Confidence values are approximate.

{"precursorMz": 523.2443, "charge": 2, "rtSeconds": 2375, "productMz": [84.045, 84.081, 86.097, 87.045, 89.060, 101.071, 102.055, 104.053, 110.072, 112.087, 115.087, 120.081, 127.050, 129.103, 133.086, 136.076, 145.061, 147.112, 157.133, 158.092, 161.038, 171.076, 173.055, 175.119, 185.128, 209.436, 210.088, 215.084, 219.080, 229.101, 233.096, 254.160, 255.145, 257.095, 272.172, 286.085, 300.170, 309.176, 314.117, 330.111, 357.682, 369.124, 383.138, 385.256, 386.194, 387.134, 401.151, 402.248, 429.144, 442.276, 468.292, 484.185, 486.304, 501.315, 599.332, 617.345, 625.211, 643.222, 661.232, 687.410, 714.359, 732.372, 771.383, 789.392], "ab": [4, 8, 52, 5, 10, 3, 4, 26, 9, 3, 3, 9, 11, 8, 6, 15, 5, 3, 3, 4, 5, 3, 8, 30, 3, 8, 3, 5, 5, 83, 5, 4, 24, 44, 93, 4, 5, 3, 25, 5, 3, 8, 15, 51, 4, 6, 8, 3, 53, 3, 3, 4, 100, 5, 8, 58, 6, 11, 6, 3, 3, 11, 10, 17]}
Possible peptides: {"C[+39.9949]LGDMTLPR": "75%"}
Neutral mass: 1044.474 Da
Labelled peaks: 86.10 immonium L/I; 104.05 immonium M; 112.09 immonium R-NH3; 145.06 internal GD-CO; 158.09 y1-NH3; 173.06 internal GD; 175.12 y1; 215.08 internal MT-H2O; 229.10 a2; 233.10 internal MT; 254.16 y2-H2O; 255.15 y2-NH3; 257.10 b2; 272.17 y2; 300.17 y5-H2O^2; 309.18 y5^2; 314.12 b3; 357.68 y6-H2O^2; 385.26 y3; 386.19 y7-H2O^2; 401.15 a4; 429.14 b4; 468.29 y4-H2O; 486.30 y4; 599.33 y5-H2O; 617.35 y5; 643.22 b6-H2O; 661.23 b6; 714.36 y6-H2O; 732.37 y6; 771.38 y7-H2O; 789.39 y7

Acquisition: The sample under study is from Ursus arctos arctos. Sample conditions: material: blood plasma (EDTA); extract: 50K MWCO filter permeate. Cleavage enzyme: trypsin. Peptides were fragmented with HCD and the spectra were recorded on Q Exactive HF.